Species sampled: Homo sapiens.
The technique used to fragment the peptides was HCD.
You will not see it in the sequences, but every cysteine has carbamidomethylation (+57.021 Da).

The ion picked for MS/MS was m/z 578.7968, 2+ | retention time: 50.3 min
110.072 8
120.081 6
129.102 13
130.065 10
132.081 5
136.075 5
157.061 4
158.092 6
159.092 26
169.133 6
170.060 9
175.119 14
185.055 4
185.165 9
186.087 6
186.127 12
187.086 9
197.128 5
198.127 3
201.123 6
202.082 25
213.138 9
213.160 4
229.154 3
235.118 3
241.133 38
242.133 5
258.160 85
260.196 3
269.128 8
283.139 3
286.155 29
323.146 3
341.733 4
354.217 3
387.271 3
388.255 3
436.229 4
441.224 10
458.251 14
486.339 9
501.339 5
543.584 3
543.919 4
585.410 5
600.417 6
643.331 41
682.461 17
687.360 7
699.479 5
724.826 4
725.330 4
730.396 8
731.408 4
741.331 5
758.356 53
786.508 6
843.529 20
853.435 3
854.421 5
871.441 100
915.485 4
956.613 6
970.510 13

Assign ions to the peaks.
y1 = 175.119 | y3 = 458.251 | y5 = 643.331 | y6 = 758.356 | y7 = 871.441 | y7²⁺ = 436.229 | y8 = 970.510 | b2 = 286.155 | y1-NH3 = 158.092 | y3-NH3 = 441.224 | y6-NH3 = 741.331 | y7-H2O = 853.435 | y7-NH3 = 854.421 | a2 = 258.160 | internal-VL-CO = 185.165 | internal-GQ = 186.087 | internal-VL = 213.160 | internal-GQP = 283.139 | imm. W = 159.092

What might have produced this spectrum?
WVLDGQPWR (firm)